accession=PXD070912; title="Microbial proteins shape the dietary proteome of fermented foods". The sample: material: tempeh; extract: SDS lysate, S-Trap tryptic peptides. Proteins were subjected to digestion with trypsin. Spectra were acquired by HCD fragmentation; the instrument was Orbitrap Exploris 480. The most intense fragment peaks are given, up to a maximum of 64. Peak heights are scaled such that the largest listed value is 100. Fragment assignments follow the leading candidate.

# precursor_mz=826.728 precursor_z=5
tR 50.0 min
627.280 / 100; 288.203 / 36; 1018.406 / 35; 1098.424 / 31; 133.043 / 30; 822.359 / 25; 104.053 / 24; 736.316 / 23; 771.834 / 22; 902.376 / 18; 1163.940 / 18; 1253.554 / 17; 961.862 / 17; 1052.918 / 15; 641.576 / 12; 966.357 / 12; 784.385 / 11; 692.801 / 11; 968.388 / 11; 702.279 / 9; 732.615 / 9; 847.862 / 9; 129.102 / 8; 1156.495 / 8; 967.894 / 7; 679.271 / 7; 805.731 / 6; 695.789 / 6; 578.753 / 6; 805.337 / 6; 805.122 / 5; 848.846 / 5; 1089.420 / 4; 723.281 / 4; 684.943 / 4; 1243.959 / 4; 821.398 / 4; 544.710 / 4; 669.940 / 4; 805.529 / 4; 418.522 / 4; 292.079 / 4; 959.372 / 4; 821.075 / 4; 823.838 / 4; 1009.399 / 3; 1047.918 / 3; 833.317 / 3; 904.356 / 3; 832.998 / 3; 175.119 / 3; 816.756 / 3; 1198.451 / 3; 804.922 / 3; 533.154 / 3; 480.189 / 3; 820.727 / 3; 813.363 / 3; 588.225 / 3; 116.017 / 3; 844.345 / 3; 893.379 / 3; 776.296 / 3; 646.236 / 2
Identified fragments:
175.12	y1
288.20	y2
1156.50	y9
578.75	y9++
1253.55	y10
627.28	y10++
418.52	y10+++
692.80	y11++
736.32	y12++
771.83	y13++
822.36	y14++
902.38	y15++
967.89	y16++
1047.92	y17++
844.35	b8
959.37	b9
480.19	b9++
544.71	b10++
588.23	b11++
695.79	b13++
904.36	b16++
961.86	b17++
641.58	b17+++
1018.41	b18++
679.27	b18+++
1098.42	b19++
732.62	b19+++
1163.94	b20++
776.30	b20+++
1243.96	b21++
1009.40	b18-H2O++
1089.42	b19-H2O++
292.08	int. C(+57.02)M
646.24	int. PC(+57.02)C(+57.02)DL
104.05	M immonium
133.04	C(cam) immonium
968.39	y16++ 13C
Candidates:
- KSDHSSSDDESSKPC(+57.02)C(+57.02)DLC(+57.02)MC(+57.02)TASMPPQC(+57.02)HC(+57.02)ADIR - 99%
Modifications: carbamidomethylation on C15, carbamidomethylation on C16, carbamidomethylation on C19, carbamidomethylation on C21, carbamidomethylation on C29 and carbamidomethylation on C31
Chemical formula: C158H253N51O63S8
Calculated monoisotopic mass: 4128.5927 Da
Matched intensity: 79%
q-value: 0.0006
Observed mass: 4128.604 Da
Specificity: one end was not made by the enzyme
Stretches of unproven order: K1-D8, S12-K13, P14-C16, P27-D33